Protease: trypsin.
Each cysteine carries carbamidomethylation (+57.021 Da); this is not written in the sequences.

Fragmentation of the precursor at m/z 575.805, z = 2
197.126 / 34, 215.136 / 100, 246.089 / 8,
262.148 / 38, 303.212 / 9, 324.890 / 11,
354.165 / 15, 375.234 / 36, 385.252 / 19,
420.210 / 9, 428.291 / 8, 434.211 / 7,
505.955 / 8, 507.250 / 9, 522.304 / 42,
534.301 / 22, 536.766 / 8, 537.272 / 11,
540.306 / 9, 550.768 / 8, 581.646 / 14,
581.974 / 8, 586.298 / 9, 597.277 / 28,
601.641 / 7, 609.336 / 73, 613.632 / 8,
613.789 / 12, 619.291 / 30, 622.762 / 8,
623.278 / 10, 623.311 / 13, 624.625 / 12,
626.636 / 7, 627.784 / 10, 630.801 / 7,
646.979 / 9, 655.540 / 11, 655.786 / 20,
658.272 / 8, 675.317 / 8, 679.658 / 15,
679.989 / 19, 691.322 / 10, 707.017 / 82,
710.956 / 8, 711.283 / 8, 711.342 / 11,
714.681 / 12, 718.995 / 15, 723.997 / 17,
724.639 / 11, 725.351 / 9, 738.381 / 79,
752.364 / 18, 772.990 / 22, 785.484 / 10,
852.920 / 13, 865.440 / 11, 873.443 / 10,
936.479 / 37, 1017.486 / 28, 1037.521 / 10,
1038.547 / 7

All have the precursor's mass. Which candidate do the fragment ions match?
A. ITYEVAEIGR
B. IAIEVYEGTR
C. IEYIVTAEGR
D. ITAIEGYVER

Answer: D

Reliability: 0.99
Explained peaks: 197.126: b2-H2O; 215.136: b2; 623.311: y5; 752.364: y6; 865.440: y7; 936.479: y8; 1037.521: y9